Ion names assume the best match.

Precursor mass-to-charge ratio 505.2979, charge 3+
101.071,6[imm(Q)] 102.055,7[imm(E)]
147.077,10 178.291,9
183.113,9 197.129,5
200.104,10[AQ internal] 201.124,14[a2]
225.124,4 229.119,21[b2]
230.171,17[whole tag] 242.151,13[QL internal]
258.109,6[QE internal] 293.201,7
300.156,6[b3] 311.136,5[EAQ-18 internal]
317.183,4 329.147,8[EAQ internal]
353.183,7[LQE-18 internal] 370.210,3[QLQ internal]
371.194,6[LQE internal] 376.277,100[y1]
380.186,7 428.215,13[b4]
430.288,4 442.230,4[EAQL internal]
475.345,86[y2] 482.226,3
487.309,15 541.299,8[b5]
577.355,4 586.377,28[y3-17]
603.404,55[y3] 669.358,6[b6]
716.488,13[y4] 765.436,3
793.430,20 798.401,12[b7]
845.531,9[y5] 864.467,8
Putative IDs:
#1 VEAQLQELQVK(tmt) (0.99)
Mods: a TMT 6/10/11-plex tag on K11
Theoretical neutral mass: 1512.8714 Da
Error: +0.3 ppm
Matched intensity: 80%
Protein match: Myosin-9 (Myh9, Q8VDD5)
Species: Mus musculus
Order taken from the database: V1-E2

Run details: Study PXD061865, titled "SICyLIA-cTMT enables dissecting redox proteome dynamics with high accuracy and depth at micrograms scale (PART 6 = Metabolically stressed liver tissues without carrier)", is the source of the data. The sample derives from Mus musculus. Sample conditions: strain: C57BL/6J background; material: liver; tmt channels: wild type and ob/ob mouse livers. Proteins were subjected to digestion with trypsin. The mass spectrometer was Orbitrap Fusion Lumos. Charge deconvolution was applied to those fragments whose charge was readable.